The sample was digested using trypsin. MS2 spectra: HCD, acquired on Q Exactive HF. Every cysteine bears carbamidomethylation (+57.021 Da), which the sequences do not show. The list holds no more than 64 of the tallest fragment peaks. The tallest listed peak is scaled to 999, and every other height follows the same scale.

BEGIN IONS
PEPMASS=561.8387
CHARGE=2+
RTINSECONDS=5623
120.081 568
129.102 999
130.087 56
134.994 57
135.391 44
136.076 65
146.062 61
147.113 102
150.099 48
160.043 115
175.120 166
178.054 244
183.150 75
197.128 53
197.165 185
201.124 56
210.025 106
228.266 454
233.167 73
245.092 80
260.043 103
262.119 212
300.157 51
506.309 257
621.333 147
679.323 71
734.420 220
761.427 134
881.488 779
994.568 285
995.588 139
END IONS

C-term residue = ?
R = arginine.

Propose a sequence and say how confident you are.
KIFLDALFR
Confidence in the match: 99%

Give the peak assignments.
881.488 is y7, 120.081 is imm F, 994.568 is y8, 506.309 is y4, 734.420 is y6, 175.120 is y1, 621.333 is y5, 300.157 is internal LDA

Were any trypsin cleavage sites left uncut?
The enzyme failed to cut after K1, giving a count of 1.

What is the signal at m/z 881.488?
The m/z 881.488 peak is y7, meaning the last 7 residues (FLDALFR), charge 1+.

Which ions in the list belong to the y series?
y1, y4, y5, y6, y7 and y8.

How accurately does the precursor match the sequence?
By calculation the m/z is 561.8371, which means an error of +2.8 ppm.